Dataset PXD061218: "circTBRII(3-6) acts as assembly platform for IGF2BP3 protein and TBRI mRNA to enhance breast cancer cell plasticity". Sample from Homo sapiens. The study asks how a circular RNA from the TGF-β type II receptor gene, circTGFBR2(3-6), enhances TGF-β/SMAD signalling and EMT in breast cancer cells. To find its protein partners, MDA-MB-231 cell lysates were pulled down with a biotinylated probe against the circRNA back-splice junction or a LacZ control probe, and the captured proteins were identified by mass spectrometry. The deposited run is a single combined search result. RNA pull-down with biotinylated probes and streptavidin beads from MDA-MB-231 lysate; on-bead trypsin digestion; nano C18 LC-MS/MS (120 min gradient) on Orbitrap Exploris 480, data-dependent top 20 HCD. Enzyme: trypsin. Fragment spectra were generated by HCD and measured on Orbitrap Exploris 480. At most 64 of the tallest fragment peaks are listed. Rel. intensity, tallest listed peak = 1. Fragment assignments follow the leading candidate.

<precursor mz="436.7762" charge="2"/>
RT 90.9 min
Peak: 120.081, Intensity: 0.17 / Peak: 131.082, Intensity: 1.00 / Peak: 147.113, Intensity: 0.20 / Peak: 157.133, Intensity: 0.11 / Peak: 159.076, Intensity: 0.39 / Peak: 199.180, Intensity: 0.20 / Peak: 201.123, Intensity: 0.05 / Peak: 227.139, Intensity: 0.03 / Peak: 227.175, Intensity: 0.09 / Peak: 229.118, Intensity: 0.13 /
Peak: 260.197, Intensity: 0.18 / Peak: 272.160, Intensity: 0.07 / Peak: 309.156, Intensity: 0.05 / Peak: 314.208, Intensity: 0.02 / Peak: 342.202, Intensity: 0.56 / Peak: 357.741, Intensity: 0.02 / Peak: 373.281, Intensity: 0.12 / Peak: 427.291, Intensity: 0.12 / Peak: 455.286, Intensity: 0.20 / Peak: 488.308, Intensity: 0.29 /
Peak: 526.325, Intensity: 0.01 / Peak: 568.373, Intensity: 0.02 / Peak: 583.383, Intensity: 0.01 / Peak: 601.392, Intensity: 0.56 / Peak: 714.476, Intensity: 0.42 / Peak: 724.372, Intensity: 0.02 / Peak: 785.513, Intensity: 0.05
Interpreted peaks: 131.08 a2, 147.11 y1, 159.08 b2, 199.18 internal-II-28, 201.12 internal-ID-28, 227.18 internal-II, 229.12 internal-ID, 260.20 y2, 272.16 b3, 342.20 internal-IID, 357.74 y6^2+, 373.28 y3, 455.29 internal-IIDL, 488.31 y4, 583.38 y5-18, 601.39 y5, 714.48 y6, 785.51 y7
Peptide candidates: {"SAIIDLIK": "99%"}
Theoretical neutral mass: 871.5379 Da
Precursor error: -0.0 ppm
Explained intensity: 89%
Bond coverage: 7 of 7
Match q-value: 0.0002
Protein: ATP-dependent DNA/RNA helicase DHX36 (DHX36, Q9H2U1)
Protein positions: 981-988
Measured neutral mass: 871.538 Da
Specificity: one end was not made by the enzyme